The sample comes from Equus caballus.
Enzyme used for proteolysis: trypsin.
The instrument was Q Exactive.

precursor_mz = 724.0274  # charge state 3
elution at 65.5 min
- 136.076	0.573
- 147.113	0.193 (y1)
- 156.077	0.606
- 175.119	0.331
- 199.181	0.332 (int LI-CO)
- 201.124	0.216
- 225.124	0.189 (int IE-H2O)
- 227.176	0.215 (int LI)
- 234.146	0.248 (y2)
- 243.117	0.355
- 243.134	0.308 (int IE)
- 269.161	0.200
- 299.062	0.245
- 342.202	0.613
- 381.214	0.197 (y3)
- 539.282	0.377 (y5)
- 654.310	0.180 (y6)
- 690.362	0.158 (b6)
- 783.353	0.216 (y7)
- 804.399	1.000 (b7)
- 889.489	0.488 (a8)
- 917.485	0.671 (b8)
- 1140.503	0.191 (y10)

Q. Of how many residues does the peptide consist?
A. The peptide is 19 residues long.

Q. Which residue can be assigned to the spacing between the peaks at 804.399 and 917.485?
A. Gap 113.086: leucine or isoleucine (L/I), residue mass 113.084.

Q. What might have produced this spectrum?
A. RLDFTGNLIEDIEDGTFSK (almost certain)

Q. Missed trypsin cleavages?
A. 1, on the C-terminal side of R1.

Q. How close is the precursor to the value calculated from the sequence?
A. Error +0.6 ppm vs. calculated m/z 724.0269.